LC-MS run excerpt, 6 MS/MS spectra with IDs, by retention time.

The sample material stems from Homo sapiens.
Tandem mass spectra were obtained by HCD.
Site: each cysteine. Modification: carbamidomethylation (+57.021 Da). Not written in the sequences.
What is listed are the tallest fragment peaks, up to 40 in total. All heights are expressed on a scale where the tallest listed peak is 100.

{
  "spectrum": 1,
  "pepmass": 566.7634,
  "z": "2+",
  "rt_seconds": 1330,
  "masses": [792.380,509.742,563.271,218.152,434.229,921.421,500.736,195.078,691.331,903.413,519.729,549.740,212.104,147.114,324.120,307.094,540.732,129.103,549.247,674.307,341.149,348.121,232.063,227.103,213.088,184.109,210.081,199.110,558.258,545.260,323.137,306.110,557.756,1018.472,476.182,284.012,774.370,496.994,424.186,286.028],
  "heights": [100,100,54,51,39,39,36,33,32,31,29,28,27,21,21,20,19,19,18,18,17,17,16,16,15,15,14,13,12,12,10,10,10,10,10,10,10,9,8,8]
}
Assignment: NPETQESEAK, probability 99%
Marked peaks: 792.380 -> y7, 509.742 -> y9^2, 563.271 -> y5, 218.152 -> y2, 434.229 -> y4, 921.421 -> y8, 500.736 -> y9-H2O^2, 195.078 -> b2-NH3, 691.331 -> y6, 903.413 -> y8-H2O, 212.104 -> b2, 147.114 -> y1, 324.120 -> b3-NH3, 129.103 -> y1-H2O, 674.307 -> y6-NH3, 341.149 -> b3, 227.103 -> int PE, 184.109 -> a2, 199.110 -> int PE-CO, 558.258 -> parent-H2O^2+i, 545.260 -> y5-H2O, 323.137 -> b3-H2O, 557.756 -> parent-H2O^2, 1018.472 -> y9, 774.370 -> y7-H2O, 424.186 -> b4-H2O

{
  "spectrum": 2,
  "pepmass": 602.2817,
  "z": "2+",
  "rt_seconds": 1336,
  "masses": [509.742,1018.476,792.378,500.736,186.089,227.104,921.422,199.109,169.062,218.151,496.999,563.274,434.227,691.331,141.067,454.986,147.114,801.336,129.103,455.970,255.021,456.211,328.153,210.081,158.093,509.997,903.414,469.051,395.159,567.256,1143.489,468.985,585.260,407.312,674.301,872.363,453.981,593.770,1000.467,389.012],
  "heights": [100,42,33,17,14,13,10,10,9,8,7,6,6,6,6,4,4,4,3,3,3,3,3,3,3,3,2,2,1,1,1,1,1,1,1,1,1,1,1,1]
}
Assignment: ANPETQESEAK, probability 99%
Marked peaks: 509.742 -> y9^2, 1018.476 -> y9, 792.378 -> y7, 500.736 -> y9-H2O^2, 186.089 -> b2, 227.104 -> int PE, 921.422 -> y8, 199.109 -> int PE-CO, 169.062 -> b2-NH3, 218.151 -> y2, 563.274 -> y5, 434.227 -> y4, 691.331 -> y6, 147.114 -> y1, 129.103 -> y1-H2O, 456.211 -> int PETQ, 328.153 -> int PET, 158.093 -> a2, 903.414 -> y8-H2O, 395.159 -> b4-NH3, 674.301 -> y6-NH3, 593.770 -> parent-NH3^2, 1000.467 -> y9-H2O

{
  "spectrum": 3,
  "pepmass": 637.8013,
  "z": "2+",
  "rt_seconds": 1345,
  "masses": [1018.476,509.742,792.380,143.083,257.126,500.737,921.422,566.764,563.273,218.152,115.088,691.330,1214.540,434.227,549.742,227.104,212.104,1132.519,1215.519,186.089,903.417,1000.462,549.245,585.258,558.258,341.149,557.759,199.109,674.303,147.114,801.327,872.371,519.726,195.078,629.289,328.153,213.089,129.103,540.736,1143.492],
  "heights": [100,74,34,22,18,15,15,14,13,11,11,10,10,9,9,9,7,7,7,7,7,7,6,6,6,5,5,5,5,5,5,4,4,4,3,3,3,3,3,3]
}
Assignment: AANPETQESEAK, probability 99%
Marked peaks: 1018.476 -> y9, 509.742 -> y9^2, 792.380 -> y7, 143.083 -> b2, 257.126 -> b3, 500.737 -> y9-H2O^2, 921.422 -> y8, 566.764 -> y10^2, 563.273 -> y5, 218.152 -> y2, 115.088 -> a2, 691.330 -> y6, 434.227 -> y4, 227.104 -> int PE, 212.104 -> int NP, 1132.519 -> y10, 186.089 -> int AN, 903.417 -> y8-H2O, 1000.462 -> y9-H2O, 585.258 -> int PETQE, 558.258 -> y10-H2O^2+i, 341.149 -> int NPE, 557.759 -> y10-H2O^2, 199.109 -> int PE-CO, 674.303 -> y6-NH3, 147.114 -> y1, 629.289 -> parent-NH3^2, 328.153 -> int PET, 129.103 -> y1-H2O

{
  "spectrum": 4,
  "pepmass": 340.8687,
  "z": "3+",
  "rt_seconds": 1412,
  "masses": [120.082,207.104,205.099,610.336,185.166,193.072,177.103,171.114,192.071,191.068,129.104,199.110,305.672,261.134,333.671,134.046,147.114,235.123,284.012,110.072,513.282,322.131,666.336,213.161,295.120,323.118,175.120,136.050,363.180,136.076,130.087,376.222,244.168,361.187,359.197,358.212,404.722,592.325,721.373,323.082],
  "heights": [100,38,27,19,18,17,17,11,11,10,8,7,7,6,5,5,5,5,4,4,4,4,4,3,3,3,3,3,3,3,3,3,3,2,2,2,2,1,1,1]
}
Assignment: LVPTPHQTK, probability 99%
Marked peaks: 610.336 -> y5, 185.166 -> a2, 129.104 -> y1-H2O, 305.672 -> y5^2, 147.114 -> y1, 110.072 -> immonium H, 513.282 -> y4, 213.161 -> b2, 130.087 -> y1-NH3, 376.222 -> y3, 359.197 -> y3-NH3, 358.212 -> y3-H2O, 404.722 -> y7^2, 592.325 -> y5-H2O

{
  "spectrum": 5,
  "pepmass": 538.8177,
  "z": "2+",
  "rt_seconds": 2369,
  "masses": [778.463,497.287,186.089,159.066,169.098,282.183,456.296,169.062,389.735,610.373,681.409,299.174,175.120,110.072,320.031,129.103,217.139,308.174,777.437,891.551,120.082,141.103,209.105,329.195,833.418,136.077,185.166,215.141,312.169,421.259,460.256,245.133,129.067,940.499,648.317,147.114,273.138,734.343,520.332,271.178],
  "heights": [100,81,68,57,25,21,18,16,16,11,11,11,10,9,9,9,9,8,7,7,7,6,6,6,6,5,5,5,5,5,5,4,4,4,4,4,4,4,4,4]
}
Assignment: GQLPALPAPGR, probability 99%
Marked peaks: 778.463 -> y8, 497.287 -> y5, 186.089 -> b2, 169.098 -> int PA, 282.183 -> int LPA, 169.062 -> b2-NH3, 389.735 -> y8^2, 610.373 -> y6, 681.409 -> y7, 299.174 -> b3, 175.120 -> y1, 891.551 -> y9, 141.103 -> int PA-CO, 329.195 -> y3, 312.169 -> y3-NH3, 271.178 -> a3

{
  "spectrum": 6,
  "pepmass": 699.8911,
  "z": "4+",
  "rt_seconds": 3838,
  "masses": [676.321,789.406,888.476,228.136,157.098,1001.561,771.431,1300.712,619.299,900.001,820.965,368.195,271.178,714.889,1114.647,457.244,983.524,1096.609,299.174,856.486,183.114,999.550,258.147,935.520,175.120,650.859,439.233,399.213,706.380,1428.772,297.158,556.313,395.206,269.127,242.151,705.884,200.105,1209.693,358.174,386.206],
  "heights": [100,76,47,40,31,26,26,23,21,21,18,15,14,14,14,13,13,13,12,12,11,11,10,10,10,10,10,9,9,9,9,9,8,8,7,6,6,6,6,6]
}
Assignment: APLPSPHVGAASAVLQGELLVLGGYSHR, probability 99%
Marked peaks: 676.321 -> y6, 789.406 -> y7, 888.476 -> y8, 228.136 -> int VGA, 157.098 -> int VG, 1001.561 -> y9, 771.431 -> y14^2, 1300.712 -> y12, 619.299 -> y5, 900.001 -> y17^2, 820.965 -> y15^2, 714.889 -> y13^2, 1114.647 -> y10, 299.174 -> int LQG, 856.486 -> y16^2, 999.550 -> y20^2, 258.147 -> int SAV, 935.520 -> y18^2, 175.120 -> y1, 650.859 -> y12^2, 399.213 -> y3, 706.380 -> y13-NH3^2, 1428.772 -> y13, 395.206 -> y7^2, 242.151 -> int LQ, 705.884 -> y13-H2O^2, 200.105 -> int GAA